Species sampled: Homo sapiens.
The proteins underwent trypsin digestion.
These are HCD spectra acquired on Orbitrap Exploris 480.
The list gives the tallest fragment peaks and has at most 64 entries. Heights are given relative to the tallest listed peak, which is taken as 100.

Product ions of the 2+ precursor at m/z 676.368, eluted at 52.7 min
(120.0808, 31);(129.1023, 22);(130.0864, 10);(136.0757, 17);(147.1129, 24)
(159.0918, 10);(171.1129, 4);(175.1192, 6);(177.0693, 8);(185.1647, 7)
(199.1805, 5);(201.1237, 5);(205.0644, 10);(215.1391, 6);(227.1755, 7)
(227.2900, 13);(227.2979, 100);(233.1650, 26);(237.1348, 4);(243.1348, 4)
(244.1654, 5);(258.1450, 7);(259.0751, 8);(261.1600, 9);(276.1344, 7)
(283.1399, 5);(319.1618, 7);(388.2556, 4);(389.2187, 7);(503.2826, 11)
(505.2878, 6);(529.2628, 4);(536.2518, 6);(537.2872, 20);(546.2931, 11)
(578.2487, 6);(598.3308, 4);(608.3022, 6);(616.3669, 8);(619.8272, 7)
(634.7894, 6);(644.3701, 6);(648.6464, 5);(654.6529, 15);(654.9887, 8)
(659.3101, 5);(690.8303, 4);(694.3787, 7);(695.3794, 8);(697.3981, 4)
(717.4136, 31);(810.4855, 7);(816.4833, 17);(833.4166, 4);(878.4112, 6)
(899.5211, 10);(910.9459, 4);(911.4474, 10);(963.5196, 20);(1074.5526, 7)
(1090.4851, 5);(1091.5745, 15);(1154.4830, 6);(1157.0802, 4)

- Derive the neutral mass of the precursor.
  With 1.00728 as the proton mass, (m/z − 1.00728) × 2 = 1350.721 Da.

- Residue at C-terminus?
  Lysine, symbol K.

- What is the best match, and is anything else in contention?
  LFQM[Oxidation]VTIDQLK [almost certain, 99%]

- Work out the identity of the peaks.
  - immonium F, 120.0808
- y1-H2O, 129.1023
- y1-NH3, 130.0864
- y1, 147.1129
- a2, 233.1650
- b2, 261.1600
- y3, 388.2556
- b3, 389.2187
- y4, 503.2826
- b4, 536.2518
- y9-H2O++, 537.2872
- y9++, 546.2931
- y5, 616.3669
- y10++, 619.8272
- parent-CH4SO++, 644.3701
- y6, 717.4136
- y7, 816.4833
- y8-CH4SO, 899.5211
- y8, 963.5196
- y9-NH3, 1074.5526
- y9, 1091.5745

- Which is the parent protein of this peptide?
  Kell blood group glycoprotein (KEL, P23276), residues 298 to 308.